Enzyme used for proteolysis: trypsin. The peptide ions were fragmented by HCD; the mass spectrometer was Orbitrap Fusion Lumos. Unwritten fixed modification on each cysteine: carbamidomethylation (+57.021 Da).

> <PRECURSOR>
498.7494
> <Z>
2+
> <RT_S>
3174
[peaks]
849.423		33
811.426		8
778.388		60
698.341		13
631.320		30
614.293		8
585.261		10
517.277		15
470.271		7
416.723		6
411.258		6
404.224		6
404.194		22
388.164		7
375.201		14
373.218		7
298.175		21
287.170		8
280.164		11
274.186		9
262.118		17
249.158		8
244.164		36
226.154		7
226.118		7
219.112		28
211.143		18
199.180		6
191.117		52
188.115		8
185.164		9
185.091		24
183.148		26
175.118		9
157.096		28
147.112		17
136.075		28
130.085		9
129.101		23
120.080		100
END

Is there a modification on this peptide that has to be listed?
Nope.

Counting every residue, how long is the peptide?
The peptide has 8 residues.

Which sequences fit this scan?
FAFNLCPK - very high

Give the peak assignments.
147.112 y1+ | 244.164 y2+ | 404.194 y3+ | 517.277 y4+ | 631.320 y5+ | 778.388 y6+ | 849.423 y7+ | 219.112 b2+ | 129.101 y1-H2O+ | 130.085 y1-NH3+ | 226.154 y2-H2O+ | 614.293 y5-NH3+ | 191.117 a2+ | 262.118 int(FN) | 375.201 int(FNL) | 388.164 int(NLC) | 120.080 imm. F

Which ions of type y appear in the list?
y1, y2, y3, y4, y5, y6 and y7.

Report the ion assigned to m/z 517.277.
Peak m/z 517.277 -> y4+: the last 4 residues (LCPK), charge 1+.

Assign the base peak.
That peak, m/z 120.080, is imm. F: the immonium ion of phenylalanine.